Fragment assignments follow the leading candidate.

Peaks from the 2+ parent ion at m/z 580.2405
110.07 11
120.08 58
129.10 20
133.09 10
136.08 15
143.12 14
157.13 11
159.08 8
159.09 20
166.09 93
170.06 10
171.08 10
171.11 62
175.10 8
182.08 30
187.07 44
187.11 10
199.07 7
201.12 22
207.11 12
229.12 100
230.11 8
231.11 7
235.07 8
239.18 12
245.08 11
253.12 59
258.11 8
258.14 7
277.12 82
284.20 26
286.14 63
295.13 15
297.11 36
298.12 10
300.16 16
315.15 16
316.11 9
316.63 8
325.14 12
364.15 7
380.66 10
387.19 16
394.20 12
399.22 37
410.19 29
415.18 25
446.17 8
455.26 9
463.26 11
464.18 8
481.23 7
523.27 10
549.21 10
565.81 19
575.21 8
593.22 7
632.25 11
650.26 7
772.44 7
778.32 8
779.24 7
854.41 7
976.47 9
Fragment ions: 166.09 y1; 253.12 y2; 315.15 b2; 549.21 b4; 650.26 b5; 778.32 b6; 364.15 y3-H2O; 298.12 b2-NH3; 632.25 b5-H2O; 464.18 int(QSM(+15.99)T); 120.08 imm. F; 159.09 imm. W
Peptide call: WQSM(+15.99)TQESF
Match probability: 99%
Could also be: none
Molecular formula: C50H70N12O18S; Monoisotopic mass: 1158.4652 Da; Intensity explained: 24%; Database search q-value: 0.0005; Protein: SUN domain-containing protein 2 (SUN2, Q9UH99); Protein positions: 395-403; Taxon: Homo sapiens; Order not fixed by the main ion series: W1-Q2, S3-M4

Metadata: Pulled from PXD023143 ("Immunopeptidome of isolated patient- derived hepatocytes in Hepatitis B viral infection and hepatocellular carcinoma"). Source organism: Homo sapiens. Conditions of this sample: extract: HLA-I bound peptides (immunoprecipitation). No enzymatic digestion preceded the measurement of these peptides. Mass spectrometer Orbitrap Fusion Lumos, fragmentation HCD.